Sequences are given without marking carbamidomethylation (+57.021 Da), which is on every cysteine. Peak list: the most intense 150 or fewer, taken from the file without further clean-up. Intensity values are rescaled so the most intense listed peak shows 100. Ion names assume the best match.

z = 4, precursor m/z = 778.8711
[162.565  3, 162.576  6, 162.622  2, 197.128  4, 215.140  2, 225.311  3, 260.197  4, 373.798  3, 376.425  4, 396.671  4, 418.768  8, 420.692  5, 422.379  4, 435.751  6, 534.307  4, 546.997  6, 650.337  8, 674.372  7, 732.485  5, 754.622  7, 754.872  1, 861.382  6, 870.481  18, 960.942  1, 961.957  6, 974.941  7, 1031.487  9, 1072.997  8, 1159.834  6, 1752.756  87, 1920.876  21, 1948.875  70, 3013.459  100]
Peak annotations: b14 (1752.756) | b16 (1948.875) | a16 (1920.876) | b17 2+ (1031.487) | b18-H3PO4 2+ (1072.997) | b16 2+ (974.941) | y6 (674.372) | b7 (861.382) | y8 2+ (435.751) | internal PV (197.128) | y2 (260.197)
Top candidate: RDVNNFDQDFTREDPVLT(ph)PVDDAIIK [highly likely]
Modified residues: phosphorylation on T18; Elemental formula: C132H207N36O49P; Monoisotopic mass: 3111.4550 Da; Precursor error: +0.1 ppm; Matched intensity: 53%; Bond coverage: 7 of 25; Observed mass: 3111.455 Da; Residues whose order the peaks leave open: R1-D7, Q8-D14, P15-V16, P19-V20, D21-I24, I25-K26

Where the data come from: The biological material was derived from Carassius carassius. Proteins were subjected to digestion with trypsin. Data were collected on Q Exactive.